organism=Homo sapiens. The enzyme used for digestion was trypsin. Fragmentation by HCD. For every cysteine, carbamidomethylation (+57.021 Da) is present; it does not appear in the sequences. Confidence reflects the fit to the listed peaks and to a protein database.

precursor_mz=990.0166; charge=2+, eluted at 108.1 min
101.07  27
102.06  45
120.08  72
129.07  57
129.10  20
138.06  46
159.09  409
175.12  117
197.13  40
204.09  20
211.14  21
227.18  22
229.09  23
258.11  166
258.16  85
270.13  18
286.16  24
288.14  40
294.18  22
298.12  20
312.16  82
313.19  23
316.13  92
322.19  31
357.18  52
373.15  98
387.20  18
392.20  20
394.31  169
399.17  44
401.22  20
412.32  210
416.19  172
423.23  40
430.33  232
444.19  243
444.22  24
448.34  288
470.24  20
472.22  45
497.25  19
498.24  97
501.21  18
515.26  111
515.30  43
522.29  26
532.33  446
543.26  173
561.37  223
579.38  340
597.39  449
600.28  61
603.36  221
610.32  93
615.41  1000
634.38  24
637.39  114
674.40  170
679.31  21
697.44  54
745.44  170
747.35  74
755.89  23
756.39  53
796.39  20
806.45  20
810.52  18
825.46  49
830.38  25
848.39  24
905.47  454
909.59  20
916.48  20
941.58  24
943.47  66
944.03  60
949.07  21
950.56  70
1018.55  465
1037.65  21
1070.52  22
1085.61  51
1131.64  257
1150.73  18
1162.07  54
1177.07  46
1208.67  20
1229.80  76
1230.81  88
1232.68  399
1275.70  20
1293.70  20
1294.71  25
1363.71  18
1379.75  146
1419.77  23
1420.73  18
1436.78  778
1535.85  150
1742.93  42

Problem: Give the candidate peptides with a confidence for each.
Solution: AGEWVGFTLLCAAAPLFR
Reliability: 99%

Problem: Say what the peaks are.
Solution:
| m/z | ion |
|---|---|
| 101.07 | a2 |
| 102.06 | immonium E |
| 120.08 | immonium F |
| 129.07 | b2 |
| 159.09 | immonium W |
| 175.12 | y1 |
| 211.14 | internal PL |
| 227.18 | internal LL |
| 258.11 | b3 |
| 258.16 | internal WV-CO |
| 286.16 | internal WV |
| 288.14 | internal EW-CO |
| 298.12 | internal EW-H2O |
| 316.13 | internal EW |
| 322.19 | y2 |
| 373.15 | internal GEW |
| 387.20 | internal LLC |
| 416.19 | a4 |
| 444.19 | b4 |
| 472.22 | internal GEWV |
| 515.26 | a5 |
| 515.30 | y4-NH3 |
| 532.33 | y4 |
| 543.26 | b5 |
| 600.28 | b6 |
| 603.36 | y5 |
| 674.40 | y6 |
| 745.44 | y7 |
| 747.35 | b7 |
| 830.38 | b8-H2O |
| 848.39 | b8 |
| 905.47 | y8 |
| 943.47 | b9-H2O |
| 1018.55 | y9 |
| 1131.64 | y10 |
| 1232.68 | y11 |
| 1379.75 | y12 |
| 1436.78 | y13 |
| 1535.85 | y14 |
Likely interfering peptide: AIQIDTWLQVIPQLIAR, charge 2, m/z 989.58; its peaks: b3 313.19, y6 697.44, y7 810.52, y8 909.59, y9 1037.65, y10 1150.73